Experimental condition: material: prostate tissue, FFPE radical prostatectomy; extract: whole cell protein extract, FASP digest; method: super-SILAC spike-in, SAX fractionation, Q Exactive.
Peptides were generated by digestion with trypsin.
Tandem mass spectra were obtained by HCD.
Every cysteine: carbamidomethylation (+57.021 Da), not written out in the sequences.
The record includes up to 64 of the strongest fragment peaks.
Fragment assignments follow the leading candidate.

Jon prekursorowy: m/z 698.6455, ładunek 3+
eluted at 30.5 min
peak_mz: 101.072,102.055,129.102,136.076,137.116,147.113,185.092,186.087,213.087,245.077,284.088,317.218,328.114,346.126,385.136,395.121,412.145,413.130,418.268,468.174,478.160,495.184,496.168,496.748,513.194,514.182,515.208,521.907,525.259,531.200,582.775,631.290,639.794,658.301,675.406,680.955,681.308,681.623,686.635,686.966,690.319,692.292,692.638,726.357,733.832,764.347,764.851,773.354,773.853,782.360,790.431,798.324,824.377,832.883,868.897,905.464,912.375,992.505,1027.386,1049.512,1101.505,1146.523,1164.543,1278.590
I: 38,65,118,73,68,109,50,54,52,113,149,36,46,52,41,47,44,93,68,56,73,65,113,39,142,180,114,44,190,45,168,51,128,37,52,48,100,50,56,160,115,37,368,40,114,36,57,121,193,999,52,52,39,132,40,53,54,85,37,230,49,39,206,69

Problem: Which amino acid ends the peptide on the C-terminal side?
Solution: Residue: lysine (K).

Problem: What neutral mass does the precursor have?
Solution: 2092.915 Da [(m/z − 1.00728) × 3].

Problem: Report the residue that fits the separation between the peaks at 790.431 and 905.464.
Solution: Gap 115.033: aspartate (D), residue mass 115.027.

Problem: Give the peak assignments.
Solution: y(1) +K = 147.113; y(3) +GL = 317.218; y(4) +T = 418.268; y(6) +EK = 675.406; y(7) +D = 790.431; y(8) +D = 905.464; y(9)^2+ +S = 496.748; y(10) +G = 1049.512; y(10)^2+ = 525.259; y(11) +N(+0.98) = 1164.543; y(11)^2+ = 582.775; y(12) +N = 1278.590; y(12)^2+ = 639.794; y(13)^2+ +T = 690.319; y(14)^2+ +S = 733.832; y(15)^2+ +P = 782.360; y(16)^2+ +T = 832.883; b(2) +QG = 186.087; b(5) +DET = 531.200; y(1)-H2O = 129.102; y(11)-H2O = 1146.523; y(13)-H2O^2+ = 681.308; y(15)-H2O^2+ = 773.354; y(15)-NH3^2+ = 773.853; y(16)-NH3^2+ = 824.377; b(3)-NH3 = 284.088; b(4)-H2O = 412.145; b(4)-NH3 = 413.130; b(5)-H2O = 513.194; b(5)-NH3 = 514.182; b(8)-H2O = 798.324; b(9)-H2O = 912.375; b(10)-H2O = 1027.386; a(1) = 101.072; parent-H2O^3+ = 692.638; int PS = 185.092; int DE = 245.077; int DET-H2O = 328.114; int DET = 346.126; int PSTNN(+0.98) = 515.208; E immonium = 102.055

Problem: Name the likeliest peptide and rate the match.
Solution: QGDETPSTNN(+0.98)GSDDEKTGLK [near certain]

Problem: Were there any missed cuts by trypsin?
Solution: 1, namely after K16.

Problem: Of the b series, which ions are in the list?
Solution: b2 and b5.

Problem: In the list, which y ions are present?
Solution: y1, y3, y4, y6, y7, y8, y9, y10, y11, y12, y13, y14, y15 and y16.

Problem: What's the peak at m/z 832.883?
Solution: m/z 832.883 is identified as y(16)^2+, representing the last 16 residues (TPSTNNGSDDEKTGLK), charge 2+.